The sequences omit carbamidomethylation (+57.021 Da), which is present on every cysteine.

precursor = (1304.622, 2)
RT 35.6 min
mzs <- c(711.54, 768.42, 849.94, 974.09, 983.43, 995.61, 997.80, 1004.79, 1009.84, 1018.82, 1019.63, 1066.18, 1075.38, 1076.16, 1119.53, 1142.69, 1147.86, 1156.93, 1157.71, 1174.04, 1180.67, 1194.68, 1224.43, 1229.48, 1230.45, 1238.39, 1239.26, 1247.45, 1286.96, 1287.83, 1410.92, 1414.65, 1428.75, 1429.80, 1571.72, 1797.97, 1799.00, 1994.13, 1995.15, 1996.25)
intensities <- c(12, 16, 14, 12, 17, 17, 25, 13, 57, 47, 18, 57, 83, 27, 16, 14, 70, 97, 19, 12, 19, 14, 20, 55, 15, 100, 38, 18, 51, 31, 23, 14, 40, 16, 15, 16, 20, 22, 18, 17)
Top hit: ENEIEPVNIRPHPYEFALYYD
Estimated confidence: probable, 90%
Modified residues: none | Calculated monoisotopic mass: 2607.2282 Da | Explained intensity: 47% | Cleavages seen: 9 of 20 | From protein: Glutamine synthetase (glnA1, P9WN39) | Protein positions: 457-477 | Taxon: Mycobacterium tuberculosis | Measured neutral mass: 2607.229 Da | Specificity: one end was not made by the enzyme | Order not fixed by the main ion series: E1-E5, P6-V7, N8-R10, P11-H12, P13-F16
Annotation:
  1180.67 y9
  1414.65 y11
  1797.97 y14
  1994.13 y16
  997.80 y16 2+
  1194.68 b10
  1428.75 b12
  983.43 b16 2+
  1018.82 b17 2+
  1075.38 b18 2+
  1156.93 b19 2+
  1238.39 b20 2+
  1410.92 b12-H2O
  1429.80 b12 M+1
  1799.00 y14 M+1
  1995.15 y16 M+1

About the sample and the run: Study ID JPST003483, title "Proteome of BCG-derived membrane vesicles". The biological source of the sample is Mycobacterium tuberculosis variant bovis BCG. The sample: strain: BCG; material: membrane vesicles; extract: SDS-PAGE in-gel tryptic digest. Digestion: trypsin. Mass spectrometer used: LTQ Orbitrap Velos Pro. Fragment tolerance: 0.5 m/z.